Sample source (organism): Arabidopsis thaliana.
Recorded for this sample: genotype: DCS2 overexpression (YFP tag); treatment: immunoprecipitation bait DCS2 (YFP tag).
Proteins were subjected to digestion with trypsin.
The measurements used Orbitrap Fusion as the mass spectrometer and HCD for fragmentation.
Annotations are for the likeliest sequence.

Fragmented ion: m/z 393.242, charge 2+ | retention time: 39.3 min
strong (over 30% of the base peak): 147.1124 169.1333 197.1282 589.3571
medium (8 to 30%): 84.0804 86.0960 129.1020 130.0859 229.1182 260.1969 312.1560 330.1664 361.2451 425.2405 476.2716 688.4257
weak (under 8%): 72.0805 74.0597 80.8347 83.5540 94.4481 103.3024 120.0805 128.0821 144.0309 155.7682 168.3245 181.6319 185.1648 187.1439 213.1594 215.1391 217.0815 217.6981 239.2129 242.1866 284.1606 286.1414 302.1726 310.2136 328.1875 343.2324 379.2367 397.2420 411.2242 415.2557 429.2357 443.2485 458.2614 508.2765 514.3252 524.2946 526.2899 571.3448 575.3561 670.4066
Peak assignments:
y1 +K	147.11
y2 +L	260.20
y3 +T	361.25
y4 +D	476.27
y5 +L	589.36
y6 +V	688.43
b2 +PV	197.13
b3 +L	310.21
b4 +D	425.24
b5 +T	526.29
y1-H2O	129.10
y1-NH3	130.09
y2-H2O	242.19
y3-H2O	343.23
y4-H2O	458.26
y5-H2O	571.34
b5-H2O	508.28
a2	169.13
a4	397.24
internal VL-CO	185.16
internal TL-CO	187.14
internal VL	213.16
internal TL	215.14
internal DT	217.08
internal LD	229.12
internal LDT-H2O	312.16
internal VLD	328.19
internal LDT	330.17
internal VLDT	429.24
internal LDTL	443.25
imm. V	72.08
imm. T	74.06
imm. K-NH3	84.08
imm. L/I	86.10
Best match: PVLDTLK
ID confidence: secure
Could also be: none
Mods: none
Molecular formula: C36H64N8O11
Theoretical neutral mass: 784.4695 Da
Share of listed intensity explained: 89%
Bonds covered: 6 of 6
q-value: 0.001
Source protein: DEAD-box ATP-dependent RNA helicase 35 (RH35, Q9LU46)
Position in protein: 156-162
Organism: Arabidopsis thaliana
Measured neutral mass: 784.469 Da